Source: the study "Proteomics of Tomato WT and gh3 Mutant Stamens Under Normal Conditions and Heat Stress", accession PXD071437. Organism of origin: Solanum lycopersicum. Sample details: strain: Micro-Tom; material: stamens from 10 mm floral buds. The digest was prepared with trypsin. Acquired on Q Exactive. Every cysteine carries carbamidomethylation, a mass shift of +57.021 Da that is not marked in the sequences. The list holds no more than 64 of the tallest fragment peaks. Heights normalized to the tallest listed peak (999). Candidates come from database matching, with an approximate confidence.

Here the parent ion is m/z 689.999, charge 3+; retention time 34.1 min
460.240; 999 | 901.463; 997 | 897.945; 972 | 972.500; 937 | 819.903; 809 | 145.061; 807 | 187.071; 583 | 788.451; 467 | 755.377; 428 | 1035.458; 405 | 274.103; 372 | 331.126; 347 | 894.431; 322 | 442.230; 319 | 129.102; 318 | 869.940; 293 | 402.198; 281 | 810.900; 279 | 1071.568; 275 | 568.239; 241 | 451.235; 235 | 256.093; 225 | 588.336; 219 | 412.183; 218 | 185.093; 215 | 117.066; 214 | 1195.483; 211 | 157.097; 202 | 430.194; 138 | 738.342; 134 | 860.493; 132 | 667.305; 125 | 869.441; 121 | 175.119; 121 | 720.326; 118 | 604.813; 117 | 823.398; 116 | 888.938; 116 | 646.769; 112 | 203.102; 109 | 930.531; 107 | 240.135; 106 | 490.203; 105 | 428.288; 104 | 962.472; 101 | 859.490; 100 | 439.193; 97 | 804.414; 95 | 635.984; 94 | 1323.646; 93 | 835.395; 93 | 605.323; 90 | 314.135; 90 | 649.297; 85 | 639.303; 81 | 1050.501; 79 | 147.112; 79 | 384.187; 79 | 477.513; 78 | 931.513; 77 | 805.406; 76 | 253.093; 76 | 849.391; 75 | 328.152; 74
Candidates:
  SGEGVESVDHVAPSEKPSEK 99%
Modified residues: none; Molecular formula: C86H138N24O35; Calculated mass: 2066.9756 Da; Matched intensity: 73%; Bonds covered: 14 of 19; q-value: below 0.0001; Protein: dihydrolipoyllysine-residue succinyltransferase (alpha-kGDH, A0A3Q7J1A5); Taxon: Solanum lycopersicum; Observed mass: 2066.975 Da
Fragment ions: a2 (117.066) | y1-H2O (129.102) | b2 (145.061) | y1 (147.112) | internal-GV (157.097) | internal-PS (185.093) | internal-GE (187.071) | internal-DH (253.093) | b3-H2O (256.093) | b3 (274.103) | internal-PSE (314.135) | b4 (331.126) | a5 (402.198) | b5-H2O (412.183) | b5 (430.194) | internal-SVDH (439.193) | y4-H2O (442.230) | y8 2+ (451.235) | y4 (460.240) | y5 (588.336) | y11 2+ (604.813) | b14-H2O 2+ (667.305) | y14 2+ (755.377) | y7 (804.414) | y15-H2O 2+ (810.900) | y15 2+ (819.903) | y16 2+ (869.441) | y17-H2O 2+ (888.938) | y17 2+ (897.945) | y8 (901.463) | y18 2+ (962.472) | y9 (972.500) | y10 (1071.568) | y12 (1323.646)